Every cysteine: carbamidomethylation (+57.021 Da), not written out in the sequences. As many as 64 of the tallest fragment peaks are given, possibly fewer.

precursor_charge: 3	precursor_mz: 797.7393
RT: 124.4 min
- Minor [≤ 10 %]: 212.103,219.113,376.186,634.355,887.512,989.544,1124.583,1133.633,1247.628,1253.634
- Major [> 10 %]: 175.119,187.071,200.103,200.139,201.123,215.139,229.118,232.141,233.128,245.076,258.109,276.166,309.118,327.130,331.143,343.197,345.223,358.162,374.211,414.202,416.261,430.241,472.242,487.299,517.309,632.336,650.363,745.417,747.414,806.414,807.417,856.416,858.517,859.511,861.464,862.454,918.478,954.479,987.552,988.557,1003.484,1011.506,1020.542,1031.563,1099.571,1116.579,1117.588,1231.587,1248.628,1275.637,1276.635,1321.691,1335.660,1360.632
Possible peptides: {"DKVENAQAFLDELGNPYAALGR": 0.99}
PTMs: none; Calculated mass: 2390.1866 Da; Error: +3.9 ppm; Cleavages seen: 16 of 21; Protein match: Periplasmic protein thiol:disulfide oxidoreductases, DsbE subfamily (SPO2314, Q5LR18); Location: 104-125; Species: Ruegeria pomeroyi; Precursor neutral mass: 2390.196 Da
Peak assignments: 747.414: y7+ | 918.478: y9+ | 487.299: y5+ | 175.119: y1+ | 374.211: y7++ | 1116.579: b10+ | 650.363: y6+ | 856.416: b8+ | 861.464: y8+ | 1031.563: y10+ | 416.261: y4+ | 1003.484: b9+ | 245.076: int. DE | 345.223: y3+ | 229.118: int. VE | 232.141: y2+ | 1276.635: y12+ isotope | 358.162: int. LDE | 201.123: int. VE-CO | 200.103: int. AQ | 1275.637: y12+ | 343.197: b3+ | 1360.632: b12+ | 472.242: b4+ | 1231.587: b11+ | 376.186: int. FLD | 219.113: int. AF | 212.103: int. NP
Probable second peptide in the scan: EGASMEEIIDQITR, 2+, precursor 796.38. Ions: 187.071: b2+ | 258.109: b3+ | 276.166: y2+ | 517.309: y4+ | 632.336: y5+ | 745.417: y6+ | 987.552: y8+ | 1247.628: y10+

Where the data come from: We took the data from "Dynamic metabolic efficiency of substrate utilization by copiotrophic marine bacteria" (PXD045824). Species listed for the study: Alteromonas macleodii and Ruegeria pomeroyi DSS-3. The digest was prepared with trypsin. Tandem mass spectra were obtained on Orbitrap Fusion.